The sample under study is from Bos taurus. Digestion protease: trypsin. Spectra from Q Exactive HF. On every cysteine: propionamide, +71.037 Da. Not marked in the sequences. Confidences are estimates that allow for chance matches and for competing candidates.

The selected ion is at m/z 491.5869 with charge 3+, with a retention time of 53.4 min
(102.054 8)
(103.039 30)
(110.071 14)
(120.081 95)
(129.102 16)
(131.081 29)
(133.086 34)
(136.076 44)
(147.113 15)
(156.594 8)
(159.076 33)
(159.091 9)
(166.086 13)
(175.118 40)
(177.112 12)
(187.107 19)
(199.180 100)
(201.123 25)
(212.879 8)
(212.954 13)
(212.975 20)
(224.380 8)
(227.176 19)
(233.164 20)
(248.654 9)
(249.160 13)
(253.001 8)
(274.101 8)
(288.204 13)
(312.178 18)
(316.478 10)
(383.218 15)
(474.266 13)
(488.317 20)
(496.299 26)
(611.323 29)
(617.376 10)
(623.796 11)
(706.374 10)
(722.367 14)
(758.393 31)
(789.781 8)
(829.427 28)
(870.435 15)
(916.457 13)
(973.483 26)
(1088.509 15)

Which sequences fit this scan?
LLSADGSAFDLAHR
Certainty: near certain
Not ruled out: none in contention

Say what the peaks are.
110.071 imm(H)
120.081 imm(F)
131.081 int(SA-CO)
156.594 y_2(2+)
159.076 int(SA)
175.118 y_1
199.180 a_2
201.123 int(LS)
227.176 b_2
248.654 y_4(2+)
274.101 int(SAD)
312.178 y_2
383.218 y_3
496.299 y_4
611.323 y_5
623.796 y_12(2+)
758.393 y_6
829.427 y_7
916.457 y_8
973.483 y_9
1088.509 y_10

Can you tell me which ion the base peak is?
The ion a_2 accounts for m/z 199.180: the first 2 residues (LL), charge 1+, minus CO.